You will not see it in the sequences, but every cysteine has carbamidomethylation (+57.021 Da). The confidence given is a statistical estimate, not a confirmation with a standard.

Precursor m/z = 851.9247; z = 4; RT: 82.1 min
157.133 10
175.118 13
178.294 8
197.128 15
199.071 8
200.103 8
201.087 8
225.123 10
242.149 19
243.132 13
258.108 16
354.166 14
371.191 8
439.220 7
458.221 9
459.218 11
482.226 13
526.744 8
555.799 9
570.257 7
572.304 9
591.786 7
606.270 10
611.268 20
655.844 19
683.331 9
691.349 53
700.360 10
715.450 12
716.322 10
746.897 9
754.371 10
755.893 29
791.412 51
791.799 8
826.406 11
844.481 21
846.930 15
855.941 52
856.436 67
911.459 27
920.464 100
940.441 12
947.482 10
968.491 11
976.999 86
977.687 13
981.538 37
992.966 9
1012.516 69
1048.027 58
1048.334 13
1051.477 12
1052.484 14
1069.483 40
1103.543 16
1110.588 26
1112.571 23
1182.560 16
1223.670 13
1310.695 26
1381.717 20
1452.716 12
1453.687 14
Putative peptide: [Gln->pyro-Glu]-QIEQEK[GG]SELQAALEEAEASLEHEEGKILR
Estimated probability: 99%
Formula: C144H234N40O55 | Precursor mass error: -1.4 ppm | Share of listed intensity explained: 81% | Backbone bonds with an ion: 22 of 28 | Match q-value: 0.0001 | Protein match: Myosin-1 (Myh1, Q5SX40) | Protein positions: 1539-1567 | Organism: Mus musculus | Stretches of unproven order: Q1-I2, K6-S7, E24-L28
Peak identities: y1 (175.118), a2 (197.128), internal QA (200.103), internal EA (201.087), b2 (225.123), internal LQ (242.149), internal IE (243.132), internal EQ (258.108), b3 (354.166), internal IEQ (371.191), internal SELQ (458.221), internal EK[GG]S (459.218), b4 (482.226), y9 2+ (555.799), internal K[GG]SEL (572.304), b9 2+ (591.786), b5 (611.268), y11 2+ (655.844), y6 (715.450), y13-H2O 2+ (746.897), y13 2+ (755.893), y14 2+ (791.412), y7 (844.481), y15-H2O 2+ (846.930), y15 2+ (855.941), y15 2+ 13C (856.436), y16-H2O 2+ (911.459), y16 2+ (920.464), b7 (940.441), y17-NH3 2+ (968.491), y17 2+ (976.999), y8 (981.538), y18 2+ (1012.516), y19 2+ (1048.027), b8-H2O (1051.477), b8-H2O 13C (1052.484), b8 (1069.483), y20-NH3 2+ (1103.543), y9 (1110.588), b9 (1182.560), y10 (1223.670), y11 (1310.695), y12 (1381.717), b12 (1452.716)

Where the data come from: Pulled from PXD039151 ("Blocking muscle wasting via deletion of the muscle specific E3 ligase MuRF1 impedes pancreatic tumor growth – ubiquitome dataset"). organism=Mus musculus. Sample details: material: tibialis anterior muscle (pooled); extract: diGly (K-ε-GG) ubiquitin remnant peptide enrichment. Protein digestion was performed with trypsin. Data were collected with HCD fragmentation on Orbitrap Fusion Lumos.